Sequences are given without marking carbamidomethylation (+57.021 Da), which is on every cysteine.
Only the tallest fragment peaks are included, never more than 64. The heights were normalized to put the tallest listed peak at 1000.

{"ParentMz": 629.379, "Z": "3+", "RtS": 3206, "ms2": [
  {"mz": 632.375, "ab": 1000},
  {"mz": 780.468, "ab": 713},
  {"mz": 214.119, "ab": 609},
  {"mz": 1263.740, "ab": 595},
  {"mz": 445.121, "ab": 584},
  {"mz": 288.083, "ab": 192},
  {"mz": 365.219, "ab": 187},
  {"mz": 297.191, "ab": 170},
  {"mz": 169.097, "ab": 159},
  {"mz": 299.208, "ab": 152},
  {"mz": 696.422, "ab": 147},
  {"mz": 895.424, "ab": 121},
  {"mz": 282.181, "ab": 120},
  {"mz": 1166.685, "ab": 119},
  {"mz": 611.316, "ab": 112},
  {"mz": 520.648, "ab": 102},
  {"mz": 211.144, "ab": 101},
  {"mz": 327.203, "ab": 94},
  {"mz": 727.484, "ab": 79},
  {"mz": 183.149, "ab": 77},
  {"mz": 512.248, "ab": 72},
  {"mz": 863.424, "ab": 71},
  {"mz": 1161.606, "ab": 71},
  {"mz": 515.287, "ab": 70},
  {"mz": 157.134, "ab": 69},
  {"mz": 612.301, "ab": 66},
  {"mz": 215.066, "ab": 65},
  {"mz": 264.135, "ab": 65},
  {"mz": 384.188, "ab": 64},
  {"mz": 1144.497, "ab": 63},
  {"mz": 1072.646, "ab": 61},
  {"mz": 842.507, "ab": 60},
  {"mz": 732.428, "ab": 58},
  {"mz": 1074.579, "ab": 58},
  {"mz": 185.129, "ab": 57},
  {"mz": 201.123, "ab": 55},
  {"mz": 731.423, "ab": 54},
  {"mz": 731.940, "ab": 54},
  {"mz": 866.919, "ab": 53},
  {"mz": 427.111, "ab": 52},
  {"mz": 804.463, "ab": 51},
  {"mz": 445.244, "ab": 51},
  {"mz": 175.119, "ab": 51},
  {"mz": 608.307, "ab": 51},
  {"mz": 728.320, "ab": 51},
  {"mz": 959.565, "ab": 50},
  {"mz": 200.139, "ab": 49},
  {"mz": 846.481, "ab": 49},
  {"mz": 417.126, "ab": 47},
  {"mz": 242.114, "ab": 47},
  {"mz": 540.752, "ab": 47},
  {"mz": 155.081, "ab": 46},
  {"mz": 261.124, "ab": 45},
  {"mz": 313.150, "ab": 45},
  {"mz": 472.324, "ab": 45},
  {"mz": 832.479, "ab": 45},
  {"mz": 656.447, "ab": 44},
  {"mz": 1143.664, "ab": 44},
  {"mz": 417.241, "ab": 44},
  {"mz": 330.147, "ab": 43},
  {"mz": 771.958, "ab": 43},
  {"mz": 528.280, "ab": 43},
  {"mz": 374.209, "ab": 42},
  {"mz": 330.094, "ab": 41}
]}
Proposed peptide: AAALPAKPPNLDAALALLR
Conf.: very strong
Modifications: none
Chemical formula: C86H148N24O23
Calculated monoisotopic mass: 1885.1149 Da
Backbone bonds with an ion: 11 of 18
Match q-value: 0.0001
From protein: Protein FAM89A (FAM89A, Q96GI7)
Organism: Homo sapiens
Observed mass: 1885.115 Da
What each peak is: {"internal AL-CO": 157.134, "internal PA": 169.097, "y1+": 175.119, "internal LP-CO": 183.149, "internal AL": 185.129, "internal AK": 200.139, "internal LP": 211.144, "b3+": 214.119, "internal ALP": 282.181, "internal PAK": 297.191, "a4+": 299.208, "b4+": 327.203, "y4+": 472.324, "internal PPNLDA": 608.307, "y12++": 632.375, "y6+": 656.447, "y13++": 696.422, "y7+": 727.484, "y14++": 731.940, "y15-NH3++": 771.958, "y15++": 780.468, "y8+": 842.507, "y11+": 1166.685, "y12+": 1263.740}

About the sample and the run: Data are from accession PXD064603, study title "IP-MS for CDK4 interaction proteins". The sample was taken from Homo sapiens. Protein digestion was performed with trypsin. The peptide ions were fragmented by HCD; the mass spectrometer was Orbitrap Fusion Lumos.